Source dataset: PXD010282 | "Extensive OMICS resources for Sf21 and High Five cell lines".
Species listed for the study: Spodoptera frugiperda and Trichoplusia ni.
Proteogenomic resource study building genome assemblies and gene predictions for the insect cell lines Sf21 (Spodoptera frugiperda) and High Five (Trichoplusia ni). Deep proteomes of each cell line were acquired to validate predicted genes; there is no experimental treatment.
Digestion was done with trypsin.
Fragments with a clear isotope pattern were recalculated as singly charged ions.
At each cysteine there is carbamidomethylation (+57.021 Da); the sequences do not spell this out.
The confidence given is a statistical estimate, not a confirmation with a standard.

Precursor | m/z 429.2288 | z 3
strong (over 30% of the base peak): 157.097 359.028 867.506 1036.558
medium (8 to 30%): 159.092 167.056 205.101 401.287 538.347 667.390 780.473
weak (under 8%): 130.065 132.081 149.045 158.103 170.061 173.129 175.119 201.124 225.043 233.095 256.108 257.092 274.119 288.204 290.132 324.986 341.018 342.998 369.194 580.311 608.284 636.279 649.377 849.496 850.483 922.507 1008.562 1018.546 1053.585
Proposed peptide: TMWSLEHLLR
Confidence: high
Molecular formula: C58H92N16O15S
Error: -0.2 ppm
Intensity explained: 55%
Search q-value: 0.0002
Protein match: UDP-glucuronosyltransferase (LOC113499669, A0A7E5W5U4)
Taxon: Trichoplusia ni
Measured neutral mass: 1284.665 Da
Stretches of unproven order: T1-M2
Fragment ions:
y7+ 867.506
y8-NH3+ 1036.558
y4+ 538.347
W immonium 159.092
y6+ 780.473
a2+ 205.101
y5+ 667.390
y3+ 401.287
y8+ 1053.585
y1+ 175.119
y2+ 288.204
int. SL-CO 173.129
y5-H2O+ 649.377
int. WS 274.119
y7-H2O+ 849.496
b2+ 233.095
y7-NH3+ 850.483
int. SL 201.124
int. WS-H2O 256.108